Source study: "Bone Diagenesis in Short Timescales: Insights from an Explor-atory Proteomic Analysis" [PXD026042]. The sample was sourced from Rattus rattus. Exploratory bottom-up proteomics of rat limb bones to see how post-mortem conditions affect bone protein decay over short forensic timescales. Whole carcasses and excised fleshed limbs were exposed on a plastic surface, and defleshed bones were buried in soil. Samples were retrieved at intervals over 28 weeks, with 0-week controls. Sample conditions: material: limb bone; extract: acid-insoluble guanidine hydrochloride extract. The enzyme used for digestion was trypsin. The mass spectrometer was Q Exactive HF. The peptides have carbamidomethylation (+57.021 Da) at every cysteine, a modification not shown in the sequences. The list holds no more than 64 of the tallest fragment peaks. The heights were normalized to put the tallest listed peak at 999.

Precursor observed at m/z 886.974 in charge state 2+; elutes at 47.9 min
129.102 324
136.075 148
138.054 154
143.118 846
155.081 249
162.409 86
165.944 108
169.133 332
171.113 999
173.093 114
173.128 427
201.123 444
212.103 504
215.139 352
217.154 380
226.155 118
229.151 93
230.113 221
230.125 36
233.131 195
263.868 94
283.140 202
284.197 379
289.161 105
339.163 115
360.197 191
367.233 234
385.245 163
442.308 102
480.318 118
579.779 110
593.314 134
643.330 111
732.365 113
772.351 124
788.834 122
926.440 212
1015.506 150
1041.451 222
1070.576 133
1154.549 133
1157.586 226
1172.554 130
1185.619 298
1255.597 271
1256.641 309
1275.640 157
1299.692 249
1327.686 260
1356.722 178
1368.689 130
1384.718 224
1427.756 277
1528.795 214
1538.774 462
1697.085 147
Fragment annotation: 143.118 [a2]; 171.113 [b2]; 212.103 [int GAT-H2O]; 217.154 [y2]; 230.113 [int GAT]; 284.197 [b3]; 367.233 [b4-H2O]; 385.245 [b4]; 480.318 [b5-H2O]; 593.314 [b11^2]; 1185.619 [b11]; 1256.641 [b12]; 1275.640 [y13]; 1299.692 [a13]; 1327.686 [b13]; 1356.722 [a14]; 1384.718 [b14]; 1538.774 [b16-H2O]
Interpretation: AVLTLDERGTEAAGATVV, probability 0.99
Monoisotopic mass: 1771.9316 Da
Share of listed intensity explained: 47%
Bond coverage: 9 of 17
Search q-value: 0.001
Observed mass: 1771.933 Da
Peptide ends: one end was not made by the enzyme
Residues whose order the peaks leave open: A1-V2, D6-E11, A15-T16